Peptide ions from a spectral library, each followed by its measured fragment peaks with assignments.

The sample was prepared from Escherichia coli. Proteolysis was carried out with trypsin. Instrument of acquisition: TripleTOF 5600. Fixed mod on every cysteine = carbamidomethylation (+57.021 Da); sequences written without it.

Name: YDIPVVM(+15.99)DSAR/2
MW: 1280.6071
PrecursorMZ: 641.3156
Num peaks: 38
86.10 24 imm L/I
136.07 12
169.14 19
175.12 12 y1
216.10 12
244.09 12
279.10 18 b2
306.06 12
333.19 12 y3
346.18 12 internal-VVM(+15.99)
392.19 53 b3
413.72 19
444.20 24
476.20 12
483.24 15
489.25 18 b4
694.33 41 y6
721.26 12
740.37 19
771.93 12
782.36 24
793.39 19 y7
806.43 12
823.37 12
826.45 66 y8-CH4SO
842.44 12
874.87 12
890.43 100
890.44 76 y8
890.45 82
890.48 18
961.49 12
1033.51 12
1038.55 12
1281.61 73
1374.62 12
1394.64 12
1593.73 12
Certainty: strong